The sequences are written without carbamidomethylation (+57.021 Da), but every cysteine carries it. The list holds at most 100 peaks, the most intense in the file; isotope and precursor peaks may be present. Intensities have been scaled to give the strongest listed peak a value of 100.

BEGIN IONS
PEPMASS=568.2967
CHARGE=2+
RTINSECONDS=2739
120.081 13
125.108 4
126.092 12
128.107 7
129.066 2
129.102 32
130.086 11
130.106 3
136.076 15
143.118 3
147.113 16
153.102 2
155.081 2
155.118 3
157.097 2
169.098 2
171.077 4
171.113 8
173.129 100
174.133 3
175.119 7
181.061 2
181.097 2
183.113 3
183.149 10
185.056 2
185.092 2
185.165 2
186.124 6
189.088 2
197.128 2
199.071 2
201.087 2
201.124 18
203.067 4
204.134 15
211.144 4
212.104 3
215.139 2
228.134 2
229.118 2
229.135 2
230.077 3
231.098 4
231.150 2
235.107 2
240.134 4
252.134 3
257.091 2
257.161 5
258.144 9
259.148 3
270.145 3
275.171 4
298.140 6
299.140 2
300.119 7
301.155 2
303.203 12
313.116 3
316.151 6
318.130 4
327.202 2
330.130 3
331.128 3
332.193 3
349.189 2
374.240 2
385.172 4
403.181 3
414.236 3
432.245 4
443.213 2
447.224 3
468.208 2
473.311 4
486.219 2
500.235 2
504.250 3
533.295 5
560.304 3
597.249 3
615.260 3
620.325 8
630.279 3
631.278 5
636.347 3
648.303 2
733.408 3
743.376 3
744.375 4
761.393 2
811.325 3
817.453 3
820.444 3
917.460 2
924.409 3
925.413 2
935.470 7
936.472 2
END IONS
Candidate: SIDSLSTEVGK
Confidence: firm
Other candidates: none
Molecular formula: C47H82N12O20
Precursor error: +1.8 ppm
Explained intensity: 58%
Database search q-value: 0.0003
Source protein: Methyl-accepting chemotaxis protein (TDE_1009, Q73NZ1)
Residues: 684-694
Protein's organism: Treponema denticola
Order not shown by the fragments: S1-I2
Peak annotations:
a2	173.129
y1-H2O	129.102
b2	201.124
y1	147.113
y2	204.134
y3	303.203
y1-NH3	130.086
y5-H2O²⁺	258.144
y6	620.325
y9	935.470
internal STE-H2O	300.119
b3	316.151
b3-H2O	298.140
y2-H2O	186.124
y5	533.295
internal STE	318.130
internal TE	231.098
b4-H2O	385.172
internal ST-H2O	171.077
internal DS	203.067
y4	432.245
y8	820.444
b4	403.181
a2 iso1	174.133
y7	733.408
b2-H2O	183.113
y1-H2O iso1	130.106
y4-H2O	414.236
internal ID	229.118
internal DS-H2O	185.056
internal ST	189.088
y9-H2O	917.460
internal VG	157.097
y9 iso1	936.472

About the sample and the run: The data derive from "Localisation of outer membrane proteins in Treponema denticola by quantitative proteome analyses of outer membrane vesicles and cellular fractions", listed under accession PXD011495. The analysed material came from Treponema denticola ATCC 35405. Conditions of this sample: strain: ATCC 35405. Cleaved with trypsin. Tandem mass spectra were obtained on Q Exactive by means of HCD fragmentation.